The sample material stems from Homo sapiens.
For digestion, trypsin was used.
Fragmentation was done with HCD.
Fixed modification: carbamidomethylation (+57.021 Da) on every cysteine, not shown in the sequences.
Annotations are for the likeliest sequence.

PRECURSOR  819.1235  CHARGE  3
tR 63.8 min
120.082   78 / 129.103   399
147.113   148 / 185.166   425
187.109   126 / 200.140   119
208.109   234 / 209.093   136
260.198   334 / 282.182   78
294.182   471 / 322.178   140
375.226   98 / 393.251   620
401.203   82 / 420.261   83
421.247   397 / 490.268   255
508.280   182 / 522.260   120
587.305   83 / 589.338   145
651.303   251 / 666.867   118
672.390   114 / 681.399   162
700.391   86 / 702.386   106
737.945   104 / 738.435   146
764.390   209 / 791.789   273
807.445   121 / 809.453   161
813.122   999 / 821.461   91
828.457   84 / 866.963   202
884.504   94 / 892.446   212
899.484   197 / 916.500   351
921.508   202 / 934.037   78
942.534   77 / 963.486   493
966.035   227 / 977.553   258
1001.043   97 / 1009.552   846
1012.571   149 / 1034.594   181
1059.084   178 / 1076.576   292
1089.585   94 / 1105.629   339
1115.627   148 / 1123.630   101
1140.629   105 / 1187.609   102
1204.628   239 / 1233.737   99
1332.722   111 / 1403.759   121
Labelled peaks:
813.122 precursor-18(3+)
1009.552 y18(2+)
963.486 y8
129.103 y1-18
421.247 b4-17
916.500 y16(2+)
1105.629 b11-18
260.198 y2
1076.576 y9
977.553 y18-64(2+)
651.303 y5
1204.628 y10
208.109 b2-18
966.035 y17(2+)
892.446 y7
764.390 y6
921.508 b9-18
866.963 y15(2+)
899.484 y8-64
508.280 b5-17
1034.594 b10-18
1059.084 y19(2+)
681.399 b13-18(2+)
809.453 y14(2+)
1012.571 y9-64
1115.627 y20(2+)
147.113 y1
738.435 b14-17(2+)
322.178 b3-17
209.093 b2-17
187.109 internal VS
1403.759 y12
522.260 y4
200.140 internal AK
666.867 y11(2+)
1332.722 y11
702.386 y12(2+)
1140.629 y10-64
737.945 b14-18(2+)
1187.609 y10-17
1123.630 b11
1233.737 b12-18
375.226 y3
1001.043 y18-17(2+)
884.504 y16-64(2+)
1089.585 b20-18(2+)
700.391 y6-64
587.305 y5-64
420.261 b4-18
401.203 internal SVVD
934.037 y17-64(2+)
Interpretation: QPLVSVVDTIAKQLAQIEM[Oxidation]DLK
Match probability: 0.99
Other candidates: n/a
Modifications: oxidation on M19
Formula: C108H187N27O35S
Matched intensity: 79%
Bonds covered: 19 of 21
Source protein: V-type proton ATPase subunit C 2 (ATP6V1C2, Q8NEY4)
Taxon: Homo sapiens
Observed mass: 2454.349 Da
Residues whose order the peaks leave open: Q1-P2, T9-I10